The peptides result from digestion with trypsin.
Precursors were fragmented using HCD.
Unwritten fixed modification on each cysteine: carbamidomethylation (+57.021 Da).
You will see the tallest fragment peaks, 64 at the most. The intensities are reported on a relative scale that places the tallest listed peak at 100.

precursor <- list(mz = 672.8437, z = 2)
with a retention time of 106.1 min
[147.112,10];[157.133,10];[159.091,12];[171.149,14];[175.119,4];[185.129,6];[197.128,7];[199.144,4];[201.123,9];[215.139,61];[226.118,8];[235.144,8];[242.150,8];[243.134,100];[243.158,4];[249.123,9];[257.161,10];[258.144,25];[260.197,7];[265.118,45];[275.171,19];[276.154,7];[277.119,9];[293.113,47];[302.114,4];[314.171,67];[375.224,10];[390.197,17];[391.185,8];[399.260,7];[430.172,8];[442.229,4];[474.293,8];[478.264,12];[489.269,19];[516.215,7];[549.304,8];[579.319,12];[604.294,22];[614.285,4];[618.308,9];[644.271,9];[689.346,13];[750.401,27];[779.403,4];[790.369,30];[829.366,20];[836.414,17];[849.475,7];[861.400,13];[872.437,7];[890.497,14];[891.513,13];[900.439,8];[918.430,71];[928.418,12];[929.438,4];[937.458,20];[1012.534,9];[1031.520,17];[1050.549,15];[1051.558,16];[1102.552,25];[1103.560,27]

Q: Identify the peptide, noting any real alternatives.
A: LEALGAWDVDQK
Confidence: 99%

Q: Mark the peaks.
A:
m/z 243.134: b2
m/z 918.430: y8
m/z 314.171: b3
m/z 215.139: a2
m/z 790.369: y6
m/z 1103.560: y10 M+1
m/z 258.144: y2-NH3
m/z 1102.552: y10
m/z 604.294: y5
m/z 489.269: y4
m/z 275.171: y2
m/z 1031.520: y9
m/z 390.197: y3
m/z 861.400: y7
m/z 159.091: imm W
m/z 157.133: internal-AL-CO
m/z 147.112: y1
m/z 257.161: y2-H2O
m/z 242.150: internal-ALG
m/z 430.172: internal-GAWD
m/z 185.129: internal-AL
m/z 302.114: internal-WD

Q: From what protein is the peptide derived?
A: Energy-dependent translational throttle protein EttA (ettA, A0A1Z3NA05, Bdellovibrio bacteriovorus), residues 136 to 147.